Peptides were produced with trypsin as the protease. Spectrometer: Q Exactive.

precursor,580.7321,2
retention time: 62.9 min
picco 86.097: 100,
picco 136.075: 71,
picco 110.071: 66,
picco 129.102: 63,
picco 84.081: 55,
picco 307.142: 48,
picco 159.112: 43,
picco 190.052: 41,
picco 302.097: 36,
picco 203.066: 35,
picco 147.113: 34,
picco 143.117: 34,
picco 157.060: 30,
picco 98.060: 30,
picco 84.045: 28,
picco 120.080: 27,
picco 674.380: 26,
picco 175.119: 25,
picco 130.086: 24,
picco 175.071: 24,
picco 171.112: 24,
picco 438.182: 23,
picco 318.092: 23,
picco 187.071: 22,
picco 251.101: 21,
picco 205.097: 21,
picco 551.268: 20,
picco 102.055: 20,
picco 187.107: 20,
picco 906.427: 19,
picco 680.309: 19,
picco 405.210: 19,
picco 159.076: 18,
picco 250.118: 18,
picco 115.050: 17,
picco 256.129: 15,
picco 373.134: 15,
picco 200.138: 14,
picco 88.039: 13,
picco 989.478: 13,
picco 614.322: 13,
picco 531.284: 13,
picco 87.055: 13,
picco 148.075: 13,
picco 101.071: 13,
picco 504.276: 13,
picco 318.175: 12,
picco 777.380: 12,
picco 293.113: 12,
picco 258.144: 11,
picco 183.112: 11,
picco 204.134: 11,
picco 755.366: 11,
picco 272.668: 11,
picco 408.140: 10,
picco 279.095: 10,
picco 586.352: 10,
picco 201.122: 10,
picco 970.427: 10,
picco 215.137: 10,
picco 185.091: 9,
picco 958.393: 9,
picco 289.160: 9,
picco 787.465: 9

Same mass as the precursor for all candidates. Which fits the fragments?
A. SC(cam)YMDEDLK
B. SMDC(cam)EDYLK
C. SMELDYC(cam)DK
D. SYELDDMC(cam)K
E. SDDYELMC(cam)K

Answer: E
Number of matched b and y ions: 2 for A, 1 for B, 1 for C, 4 for D and 8 for E.

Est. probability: 0.99
Ion assignments: 84.045 -> immonium E-18, 84.081 -> immonium K-17, 86.097 -> immonium L/I, 88.039 -> immonium D, 102.055 -> immonium E, 129.102 -> y1-18, 130.086 -> y1-17, 136.075 -> immonium Y, 147.113 -> y1, 175.071 -> a2, 203.066 -> b2, 307.142 -> y2, 318.092 -> b3, 408.140 -> DYE internal, 438.182 -> y3, 551.268 -> y4, 680.309 -> y5, 958.393 -> y7